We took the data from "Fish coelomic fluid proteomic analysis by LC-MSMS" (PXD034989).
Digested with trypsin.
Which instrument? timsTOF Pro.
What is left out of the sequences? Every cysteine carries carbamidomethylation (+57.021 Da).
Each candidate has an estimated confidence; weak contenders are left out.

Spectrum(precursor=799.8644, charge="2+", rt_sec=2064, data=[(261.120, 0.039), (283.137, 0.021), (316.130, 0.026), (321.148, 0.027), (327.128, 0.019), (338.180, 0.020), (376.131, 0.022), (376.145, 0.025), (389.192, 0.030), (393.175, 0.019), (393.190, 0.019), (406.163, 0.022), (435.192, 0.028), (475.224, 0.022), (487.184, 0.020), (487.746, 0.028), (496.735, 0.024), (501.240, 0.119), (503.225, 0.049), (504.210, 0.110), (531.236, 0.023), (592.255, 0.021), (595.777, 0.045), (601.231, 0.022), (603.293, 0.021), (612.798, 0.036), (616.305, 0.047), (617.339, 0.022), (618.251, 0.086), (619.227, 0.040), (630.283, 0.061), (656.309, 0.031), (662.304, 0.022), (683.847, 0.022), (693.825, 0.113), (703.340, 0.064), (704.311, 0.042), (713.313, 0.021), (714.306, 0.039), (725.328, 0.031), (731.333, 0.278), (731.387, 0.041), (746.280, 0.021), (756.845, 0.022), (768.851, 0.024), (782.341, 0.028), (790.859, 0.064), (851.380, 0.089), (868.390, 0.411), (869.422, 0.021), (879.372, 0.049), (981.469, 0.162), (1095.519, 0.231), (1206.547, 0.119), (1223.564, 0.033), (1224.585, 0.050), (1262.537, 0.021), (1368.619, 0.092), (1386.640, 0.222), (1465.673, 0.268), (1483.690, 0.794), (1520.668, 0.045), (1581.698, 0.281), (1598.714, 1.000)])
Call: DPYQNIHTEYYR - 99%
Modifications: none
Formula: C72H99N19O23
Share of listed intensity explained: 77%
Observed mass: 1597.714 Da
Fragment matches:
* 1598.714 = precursor
* 1483.690 = y11
* 868.390 = b7
* 731.333 = b6
* 1465.673 = y11-H2O
* 1095.519 = y8
* 1386.640 = y10
* 981.469 = y7
* 501.240 = y3
* 1206.547 = y9-NH3
* 693.825 = y10++
* 504.210 = b4
* 1368.619 = y10-H2O
* 618.251 = b5
* 703.340 = a6
* 790.859 = precursor-H2O++
* 630.283 = y4
* 503.225 = int(PYQN)
* 616.305 = int(PYQNI)
* 714.306 = b6-NH3
* 261.120 = int(PY)
* 1223.564 = y9
* 376.145 = b3
* 601.231 = b5-NH3
* 713.313 = b6-H2O
* 603.293 = y9-H2O++
* 338.180 = y2
* 487.184 = b4-NH3